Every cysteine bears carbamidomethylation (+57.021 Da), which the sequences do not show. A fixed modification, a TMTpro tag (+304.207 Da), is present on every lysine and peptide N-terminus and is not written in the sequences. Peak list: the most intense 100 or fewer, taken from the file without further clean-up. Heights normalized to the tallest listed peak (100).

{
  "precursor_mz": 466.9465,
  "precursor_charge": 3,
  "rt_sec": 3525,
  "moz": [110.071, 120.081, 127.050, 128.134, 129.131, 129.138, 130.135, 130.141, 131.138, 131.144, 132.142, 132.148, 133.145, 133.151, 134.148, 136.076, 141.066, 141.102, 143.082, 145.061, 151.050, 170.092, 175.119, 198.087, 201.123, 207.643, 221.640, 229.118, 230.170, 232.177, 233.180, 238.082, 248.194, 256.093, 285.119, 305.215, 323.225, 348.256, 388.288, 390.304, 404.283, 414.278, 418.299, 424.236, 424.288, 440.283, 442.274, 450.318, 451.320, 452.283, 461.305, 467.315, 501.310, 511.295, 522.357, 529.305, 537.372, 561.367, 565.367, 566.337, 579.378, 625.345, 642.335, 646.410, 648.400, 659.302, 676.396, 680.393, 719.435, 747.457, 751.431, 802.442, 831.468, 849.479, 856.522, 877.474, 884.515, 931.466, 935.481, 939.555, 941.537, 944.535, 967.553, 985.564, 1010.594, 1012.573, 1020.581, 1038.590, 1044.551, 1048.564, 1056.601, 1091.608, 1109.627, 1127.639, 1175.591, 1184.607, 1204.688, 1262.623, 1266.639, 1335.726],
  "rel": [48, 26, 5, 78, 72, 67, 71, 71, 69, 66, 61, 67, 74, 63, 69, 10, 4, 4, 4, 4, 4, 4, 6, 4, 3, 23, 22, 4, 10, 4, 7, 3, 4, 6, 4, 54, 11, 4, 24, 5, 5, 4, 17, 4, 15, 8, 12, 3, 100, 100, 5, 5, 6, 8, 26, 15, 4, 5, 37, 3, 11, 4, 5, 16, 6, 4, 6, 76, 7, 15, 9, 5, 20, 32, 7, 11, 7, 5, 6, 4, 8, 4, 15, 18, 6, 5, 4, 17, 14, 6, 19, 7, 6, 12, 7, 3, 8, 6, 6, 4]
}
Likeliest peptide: FLDAS(-18.01)GAK (90%)
Mods: dehydration on S5 | Chemical formula: C52[13C]14H105N11[15N]4O17 | Monoisotopic mass: 1397.8164 Da | Precursor mass error: +0.9 ppm | Intensity explained: 70% | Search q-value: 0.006 | Protein: eIF5-mimic protein 2 (Bzw1, Q6P7P5) | Location: 53-60 | Taxon: Rattus norvegicus | Residues the ladder does not order: none
Fragment annotation: 451.32 [y1] | 452.28 [b1] | 128.13 [tag reporter] | 680.39 [b3] | 133.15 [tag reporter] | 129.13 [tag reporter] | 130.14 [tag reporter] | 130.14 [tag reporter] | 134.15 [tag reporter] | 131.14 [tag reporter] | 129.14 [tag reporter] | 132.15 [tag reporter] | 131.14 [tag reporter] | 133.15 [tag reporter] | 132.14 [tag reporter] | 305.22 [whole tag] | 565.37 [b2] | 849.48 [a6] | 120.08 [imm(F)] | 522.36 [y2] | 424.29 [a1] | 877.47 [b6] | 579.38 [y3] | 751.43 [b4] | 719.44 [y5] | 648.40 [y4] | 256.09 [int(DAS(-18.01))] | 561.37 [y3-H2O] | 802.44 [b5-H2O] | 198.09 [int(AS(-18.01)G)] | 537.37 [a2] | 238.08 [int(DAS(-18.01)-H2O)]

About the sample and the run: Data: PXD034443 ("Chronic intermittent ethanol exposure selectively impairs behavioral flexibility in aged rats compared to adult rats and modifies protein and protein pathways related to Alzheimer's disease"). Organism(s): Rattus norvegicus. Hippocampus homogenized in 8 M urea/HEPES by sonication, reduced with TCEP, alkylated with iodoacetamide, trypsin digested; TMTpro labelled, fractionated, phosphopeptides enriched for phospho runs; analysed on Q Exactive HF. Sample conditions: material: hippocampus; time: aged (70 weeks old at start); tmt mix: ethanol gavage and water gavage rats; fraction: 12. Proteins were subjected to digestion with trypsin. Instrument of acquisition: Q Exactive HF.